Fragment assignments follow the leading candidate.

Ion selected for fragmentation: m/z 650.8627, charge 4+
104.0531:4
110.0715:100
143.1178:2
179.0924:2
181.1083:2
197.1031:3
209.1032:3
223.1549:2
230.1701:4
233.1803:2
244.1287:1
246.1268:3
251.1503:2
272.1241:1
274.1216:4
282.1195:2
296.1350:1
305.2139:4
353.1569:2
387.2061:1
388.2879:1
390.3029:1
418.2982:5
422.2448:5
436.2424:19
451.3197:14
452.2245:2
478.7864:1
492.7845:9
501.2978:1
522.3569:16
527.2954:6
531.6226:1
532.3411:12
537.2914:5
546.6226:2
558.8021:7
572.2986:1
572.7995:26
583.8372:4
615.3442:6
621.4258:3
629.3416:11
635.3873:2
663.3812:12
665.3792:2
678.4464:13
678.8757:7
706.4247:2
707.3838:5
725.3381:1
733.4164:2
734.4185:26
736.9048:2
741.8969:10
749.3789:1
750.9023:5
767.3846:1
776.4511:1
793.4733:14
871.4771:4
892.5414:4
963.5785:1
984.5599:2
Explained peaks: [(451.3197, "y(1)"), (522.3569, "y(2)"), (621.4258, "y(3)"), (678.4464, "y(4)"), (793.4733, "y(5)"), (892.5414, "y(6)"), (963.5785, "y(7)"), (418.2982, "b(1)"), (532.3411, "b(2)"), (663.3812, "b(3)"), (734.4185, "b(4)"), (871.4771, "b(5)"), (436.2424, "b(5)^2"), (984.5599, "b(6)"), (492.7845, "b(6)^2"), (572.7995, "b(7)^2"), (629.3416, "b(8)^2"), (678.8757, "b(9)^2"), (707.3838, "b(10)^2"), (750.9023, "b(11)^2"), (546.6226, "b(12)^3"), (776.4511, "y(5)-17"), (741.8969, "b(11)-18^2"), (390.3029, "a(1)"), (635.3873, "a(3)"), (706.4247, "a(4)"), (181.1083, "int. AH-28"), (209.1032, "int. AH"), (223.1549, "int. HL-28"), (244.1287, "int. VGS"), (246.1268, "int. LC[Carbamidomethyl]-28"), (251.1503, "int. HL"), (272.1241, "int. VN[Deamidated]G"), (274.1216, "int. LC[Carbamidomethyl]"), (282.1195, "int. GSH"), (296.1350, "int. SHA"), (353.1569, "int. GSHA"), (387.2061, "int. LC[Carbamidomethyl]I"), (104.0531, "M immonium"), (110.0715, "H immonium"), (305.2139, "whole tag")]
Suggested sequence: [TMTpro]-INMAHLC[Carbamidomethyl]IVGSHAVN[Deamidated]GVAK[TMTpro] [0.99]
Modified residues: a TMTpro tag on the N-terminus, carbamidomethylation on C7, deamidation on N15 and a TMTpro tag on K19
Elemental formula: C101[13C]14H192N28[15N]4O31S2
Theoretical neutral mass: 2599.4224 Da
Error: -0.3 ppm
Explained intensity: 85%
From protein: Glycogen phosphorylase, liver form (PYGL, P06737)
Taxon: Homo sapiens
Observed mass: 2599.422 Da

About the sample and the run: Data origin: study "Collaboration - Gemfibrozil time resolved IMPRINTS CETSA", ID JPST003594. In terms of species, the sample is from Homo sapiens. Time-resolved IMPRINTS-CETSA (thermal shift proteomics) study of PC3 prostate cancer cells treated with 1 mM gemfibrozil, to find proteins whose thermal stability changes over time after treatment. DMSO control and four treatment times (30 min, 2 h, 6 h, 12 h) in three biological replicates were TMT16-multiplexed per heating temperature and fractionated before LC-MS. Digestion of the proteins employed trypsin. Tandem mass spectra were obtained on Q Exactive by means of HCD fragmentation.